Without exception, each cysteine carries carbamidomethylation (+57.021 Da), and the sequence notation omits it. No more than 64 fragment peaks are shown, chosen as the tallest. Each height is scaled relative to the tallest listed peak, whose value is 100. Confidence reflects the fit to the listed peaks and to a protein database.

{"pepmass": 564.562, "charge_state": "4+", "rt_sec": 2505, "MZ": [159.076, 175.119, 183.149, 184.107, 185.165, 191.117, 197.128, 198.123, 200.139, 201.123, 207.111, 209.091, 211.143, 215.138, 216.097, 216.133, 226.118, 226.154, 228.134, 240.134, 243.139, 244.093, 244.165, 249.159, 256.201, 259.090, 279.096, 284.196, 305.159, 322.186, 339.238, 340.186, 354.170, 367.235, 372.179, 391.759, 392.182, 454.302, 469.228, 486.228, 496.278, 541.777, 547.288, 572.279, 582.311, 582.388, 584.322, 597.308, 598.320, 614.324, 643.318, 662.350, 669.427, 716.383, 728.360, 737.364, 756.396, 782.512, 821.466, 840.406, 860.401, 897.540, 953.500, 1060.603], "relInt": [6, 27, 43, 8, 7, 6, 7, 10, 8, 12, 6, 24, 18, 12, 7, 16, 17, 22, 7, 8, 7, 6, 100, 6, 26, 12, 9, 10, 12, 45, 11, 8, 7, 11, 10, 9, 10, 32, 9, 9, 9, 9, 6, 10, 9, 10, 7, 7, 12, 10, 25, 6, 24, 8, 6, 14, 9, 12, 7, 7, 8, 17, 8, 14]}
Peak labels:
mz,ion
226.118,b2-NH3
226.154,y2-H2O
244.165,y2
339.238,y3-H2O
340.186,PIE internal
391.759,y7(2+)
392.182,LYD internal
454.302,y4
469.228,PIEE internal
486.228,b4
541.777,b9(2+)
582.311,PIEEL internal
598.320,b10(2+)
614.324,b5
669.427,y6
716.383,y12(2+)
728.360,b12-H2O(2+)
737.364,b12(2+)
782.512,y7
897.540,y8
953.500,b8
1060.603,y9
Sequences that fit:
1. NKNEKPIEELYDLSKPIPK, probability 99%
Modifications: none; Elemental formula: C102H167N25O32; Theoretical neutral mass: 2254.2209 Da; Share of listed intensity explained: 42%; Cleavages seen: 11 of 18; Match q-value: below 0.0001

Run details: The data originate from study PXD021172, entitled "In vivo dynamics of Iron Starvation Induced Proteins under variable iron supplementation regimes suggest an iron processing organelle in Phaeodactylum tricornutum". The material is from Phaeodactylum tricornutum. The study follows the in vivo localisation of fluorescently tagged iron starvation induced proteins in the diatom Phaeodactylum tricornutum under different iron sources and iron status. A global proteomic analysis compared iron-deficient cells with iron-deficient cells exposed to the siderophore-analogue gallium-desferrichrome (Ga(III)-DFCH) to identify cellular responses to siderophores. Conditions of this sample: material: cells. Proteins were subjected to digestion with trypsin. These spectra were measured on Q Exactive Plus.